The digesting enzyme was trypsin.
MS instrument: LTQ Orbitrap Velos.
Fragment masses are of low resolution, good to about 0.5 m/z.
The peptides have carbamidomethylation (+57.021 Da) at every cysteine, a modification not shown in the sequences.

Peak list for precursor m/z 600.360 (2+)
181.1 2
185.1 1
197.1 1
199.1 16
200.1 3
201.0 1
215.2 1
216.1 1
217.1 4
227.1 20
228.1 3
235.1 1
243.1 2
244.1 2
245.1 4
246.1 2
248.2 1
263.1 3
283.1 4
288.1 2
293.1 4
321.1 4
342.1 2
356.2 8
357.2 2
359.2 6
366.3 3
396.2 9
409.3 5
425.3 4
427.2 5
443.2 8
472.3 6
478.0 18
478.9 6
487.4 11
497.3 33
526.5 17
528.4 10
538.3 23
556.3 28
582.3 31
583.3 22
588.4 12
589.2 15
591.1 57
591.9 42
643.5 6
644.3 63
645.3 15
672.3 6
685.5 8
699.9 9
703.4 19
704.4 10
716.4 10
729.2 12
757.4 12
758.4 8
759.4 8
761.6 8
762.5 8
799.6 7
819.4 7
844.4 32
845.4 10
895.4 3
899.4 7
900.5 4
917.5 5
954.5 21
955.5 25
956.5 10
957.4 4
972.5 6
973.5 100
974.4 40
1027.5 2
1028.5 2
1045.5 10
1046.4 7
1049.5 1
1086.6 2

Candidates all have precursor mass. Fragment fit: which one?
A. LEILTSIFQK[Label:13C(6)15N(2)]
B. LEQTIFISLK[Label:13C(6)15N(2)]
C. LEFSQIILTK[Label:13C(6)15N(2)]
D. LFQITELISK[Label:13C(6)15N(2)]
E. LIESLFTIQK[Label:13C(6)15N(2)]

Selected: E, LIESLFTIQK[Label:13C(6)15N(2)].

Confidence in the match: 99%
Labelled peaks: 199.1 a2, 227.1 b2, 283.1 y2, 356.2 b3, 357.2 b3 M+1, 396.2 y3, 425.3 b4-18, 443.2 b4, 487.4 y8^2, 497.3 y4, 538.3 b5-18, 556.3 b5, 591.1 prec-18^2, 644.3 y5, 645.3 y5 M+1, 703.4 b6, 704.4 b6 M+1, 757.4 y6, 844.4 y7, 845.4 y7 M+1, 899.4 b8-18, 900.5 b8-18 M+1, 917.5 b8, 955.5 y8-18, 973.5 y8, 974.4 y8 M+1, 1027.5 b9-18, 1045.5 b9, 1046.4 b9 M+1